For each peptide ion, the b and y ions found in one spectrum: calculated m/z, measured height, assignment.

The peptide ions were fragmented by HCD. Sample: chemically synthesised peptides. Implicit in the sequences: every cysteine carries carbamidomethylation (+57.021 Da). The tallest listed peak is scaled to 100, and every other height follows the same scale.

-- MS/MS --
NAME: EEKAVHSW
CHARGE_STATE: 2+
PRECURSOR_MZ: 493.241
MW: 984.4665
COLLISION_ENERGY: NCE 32
- 205.097 (68) "y1+"
- 259.092 (8) "b2+"
- 292.129 (100) "y2+"
- 347.680 (13) "b6++"
- 364.198 (17) "y6++"
- 391.196 (33) "b7++"
- 429.188 (48) "y3+"
- 458.225 (12) "b4+"
- 528.257 (14) "y4+"
- 557.293 (8) "b5+"
- 599.294 (41) "y5+"
- 694.352 (14) "b6+"
- 727.389 (39) "y6+"
- 781.384 (27) "b7+"

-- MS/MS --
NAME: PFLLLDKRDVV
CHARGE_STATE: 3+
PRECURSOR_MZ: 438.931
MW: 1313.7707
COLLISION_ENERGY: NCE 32
- 118.086 (24) "y1+"
- 217.155 (4) "y2+"
- 245.128 (66) "b2+"
- 308.692 (28) "y5++"
- 358.213 (61) "b3+"
- 366.206 (6) "y6++"
- 422.748 (25) "y7++"
- 471.297 (21) "b4+"
- 479.290 (54) "y8++"
- 488.283 (17) "y4+"
- 535.832 (38) "y9++"
- 549.819 (16) "b9++"
- 599.353 (5) "b10++"
- 609.366 (48) "y10++"
- 616.378 (100) "y5+"
- 699.408 (13) "b6+"
- 731.405 (84) "y6+"
- 844.489 (86) "y7+"
- 957.573 (72) "y8+"

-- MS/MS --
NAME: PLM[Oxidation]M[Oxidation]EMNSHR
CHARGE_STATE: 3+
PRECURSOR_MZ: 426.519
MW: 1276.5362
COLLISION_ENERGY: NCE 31
- 156.593 (5) "y2++"
- 175.119 (50) "y1+"
- 200.109 (13) "y3++"
- 211.144 (32) "b2+"
- 257.130 (5) "y4++"
- 312.178 (35) "y2+"
- 322.650 (2) "y5++"
- 358.180 (20) "b3+"
- 399.210 (56) "y3+"
- 460.689 (2) "y7++"
- 505.215 (16) "b4+"
- 513.253 (100) "y4+"
- 534.207 (15) "y8++"
- 590.749 (5) "y9++"
- 634.258 (28) "b5+"
- 644.293 (19) "y5+"
- 765.298 (5) "b6+"
- 773.336 (12) "y6+"
- 920.371 (2) "y7+"

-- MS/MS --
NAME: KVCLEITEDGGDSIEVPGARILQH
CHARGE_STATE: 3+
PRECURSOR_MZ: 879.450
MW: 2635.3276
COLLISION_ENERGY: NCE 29
- 156.077 (26) "y1+"
- 228.171 (2) "b2+"
- 284.135 (2) "y2+"
- 388.201 (3) "b3+"
- 397.219 (1) "y3+"
- 446.262 (32) "y8++"
- 495.796 (8) "y9++"
- 501.285 (5) "b4+"
- 560.317 (3) "y10++"
- 573.279 (2) "b10++"
- 601.790 (2) "b11++"
- 616.859 (1) "y11++"
- 630.328 (8) "b5+"
- 659.303 (5) "b12++"
- 660.375 (3) "y12++"
- 666.405 (1) "y5+"
- 702.819 (11) "b13++"
- 737.442 (2) "y6+"
- 743.412 (15) "b6+"
- 759.361 (2) "b14++"
- 774.910 (2) "y15++"
- 794.463 (5) "y7+"
- 823.883 (3) "b15++"
- 832.424 (1) "y16++"
- 844.460 (5) "b7+"
- 891.516 (100) "y8+"
- 896.945 (1) "y17++"
- 947.469 (5) "y18++"
- 973.502 (5) "b8+"
- 990.584 (13) "y9+"
- 1004.011 (2) "y19++"
- 1068.532 (2) "y20++"
- 1088.529 (5) "b9+"
- 1119.627 (15) "y10+"
- 1125.074 (1) "y21++"
- 1145.551 (2) "b10+"
- 1177.107 (3) "b22++"
- 1202.572 (1) "b11+"
- 1205.089 (2) "y22++"
- 1241.136 (5) "b23++"
- 1254.624 (1) "y23++"
- 1317.599 (3) "b12+"
- 1319.743 (1) "y12+"
- 1404.631 (5) "b13+"

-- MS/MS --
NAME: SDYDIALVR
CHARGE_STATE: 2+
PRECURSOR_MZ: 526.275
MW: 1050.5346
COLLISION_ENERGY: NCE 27
- 175.119 (12) "y1+"
- 203.066 (47) "b2+"
- 274.187 (14) "y2+"
- 286.200 (2) "y5++"
- 366.130 (10) "b3+"
- 387.271 (25) "y3+"
- 425.245 (15) "y7++"
- 458.309 (100) "y4+"
- 481.157 (37) "b4+"
- 571.393 (65) "y5+"
- 594.241 (8) "b5+"
- 665.278 (4) "b6+"
- 686.420 (86) "y6+"
- 778.362 (2) "b7+"
- 849.483 (74) "y7+"
- 964.510 (5) "y8+"

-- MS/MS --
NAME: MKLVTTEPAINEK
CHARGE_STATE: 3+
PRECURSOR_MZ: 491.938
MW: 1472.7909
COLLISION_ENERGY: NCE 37
- 147.113 (48) "y1+"
- 260.143 (12) "b2+"
- 276.155 (18) "y2+"
- 336.190 (58) "y6++"
- 373.227 (12) "b3+"
- 390.198 (64) "y3+"
- 472.295 (9) "b4+"
- 486.265 (6) "b9++"
- 503.282 (43) "y4+"
- 573.343 (7) "b5+"
- 574.320 (64) "y5+"
- 671.372 (100) "y6+"
- 674.391 (6) "b6+"
- 1101.579 (3) "y10+"

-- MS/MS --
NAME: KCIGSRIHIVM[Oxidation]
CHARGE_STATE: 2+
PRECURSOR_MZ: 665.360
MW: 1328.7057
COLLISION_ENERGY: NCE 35
- 166.053 (100) "y1+"
- 265.122 (62) "y2+"
- 289.133 (30) "b2+"
- 378.206 (6) "y3+"
- 402.217 (10) "b3+"
- 459.238 (4) "b4+"
- 476.761 (98) "b8++"
- 515.265 (8) "y4+"
- 533.303 (82) "b9++"
- 582.837 (44) "b10++"
- 601.313 (16) "y10++"
- 702.372 (10) "b6+"
- 815.456 (4) "b7+"
- 871.482 (4) "y7+"
- 928.503 (18) "y8+"
- 952.515 (24) "b8+"
- 1041.587 (20) "y9+"
- 1065.599 (10) "b9+"
- 1201.618 (14) "y10+"

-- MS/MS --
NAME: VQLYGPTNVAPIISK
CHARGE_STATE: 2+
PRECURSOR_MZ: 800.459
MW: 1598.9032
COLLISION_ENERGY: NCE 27
- 147.113 (3) "y1+"
- 228.134 (100) "b2+"
- 234.145 (17) "y2+"
- 341.218 (68) "b3+"
- 347.229 (9) "y3+"
- 504.282 (9) "b4+"
- 520.311 (9) "y10++"
- 548.822 (11) "y11++"
- 557.366 (43) "y5+"
- 561.303 (8) "b5+"
- 628.403 (25) "y6+"
- 630.353 (11) "y12++"
- 686.895 (24) "y13++"
- 727.471 (7) "y7+"
- 750.925 (3) "y14++"
- 841.514 (7) "y8+"
- 873.446 (2) "b8+"
- 942.562 (2) "y9+"
- 972.515 (5) "b9+"
- 1039.615 (42) "y10+"
- 1043.552 (5) "b10+"
- 1096.636 (79) "y11+"
- 1253.689 (1) "b12+"
- 1259.699 (50) "y12+"
- 1366.773 (1) "b13+"
- 1372.783 (28) "y13+"

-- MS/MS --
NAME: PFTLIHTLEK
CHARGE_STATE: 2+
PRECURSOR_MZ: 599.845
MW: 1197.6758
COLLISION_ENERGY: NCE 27
- 147.113 (14) "y1+"
- 245.128 (49) "b2+"
- 276.155 (9) "y2+"
- 346.176 (29) "b3+"
- 389.239 (6) "y3+"
- 405.729 (3) "b7++"
- 459.260 (17) "b4+"
- 477.785 (13) "y8++"
- 490.287 (18) "y4+"
- 526.792 (8) "b9++"
- 551.319 (19) "y9++"
- 572.344 (9) "b5+"
- 627.346 (42) "y5+"
- 709.403 (10) "b6+"
- 740.430 (34) "y6+"
- 810.451 (4) "b7+"
- 853.514 (27) "y7+"
- 923.535 (5) "b8+"
- 954.562 (100) "y8+"
- 1052.578 (10) "b9+"
- 1101.630 (27) "y9+"